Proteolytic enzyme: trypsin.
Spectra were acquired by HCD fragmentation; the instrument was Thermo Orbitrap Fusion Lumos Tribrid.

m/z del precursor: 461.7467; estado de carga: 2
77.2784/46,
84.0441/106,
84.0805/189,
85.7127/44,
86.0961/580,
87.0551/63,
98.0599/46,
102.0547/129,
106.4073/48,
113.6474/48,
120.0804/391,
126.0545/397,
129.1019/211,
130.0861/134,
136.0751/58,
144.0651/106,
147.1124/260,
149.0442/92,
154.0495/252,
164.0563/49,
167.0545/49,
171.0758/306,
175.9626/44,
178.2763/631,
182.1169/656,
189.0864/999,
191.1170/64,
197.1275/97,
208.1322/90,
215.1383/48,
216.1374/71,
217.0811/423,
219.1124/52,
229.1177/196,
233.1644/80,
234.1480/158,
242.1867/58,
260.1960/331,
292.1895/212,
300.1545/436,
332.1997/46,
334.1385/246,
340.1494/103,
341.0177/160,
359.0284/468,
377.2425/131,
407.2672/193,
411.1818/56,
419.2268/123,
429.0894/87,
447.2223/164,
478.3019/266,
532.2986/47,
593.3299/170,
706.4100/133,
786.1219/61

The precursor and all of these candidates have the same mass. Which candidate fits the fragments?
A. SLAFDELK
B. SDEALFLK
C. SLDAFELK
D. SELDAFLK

D; SELDAFLK.

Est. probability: 0.99
Peak identities: 147.1124 (y1 +K), 260.1960 (y2 +L), 407.2672 (y3 +F), 478.3019 (y4 +A), 593.3299 (y5 +D), 706.4100 (y6 +L), 217.0811 (b2 +SE), 129.1019 (y1-18), 130.0861 (y1-17), 242.1867 (y2-18), 189.0864 (a2), 300.1545 (int(LDA)), 334.1385 (int(DAF)), 447.2223 (int(LDAF)), 84.0441 (Imm-E-18), 84.0805 (Imm-K-17), 86.0961 (Imm-L/I), 102.0547 (Imm-E), 120.0804 (Imm-F)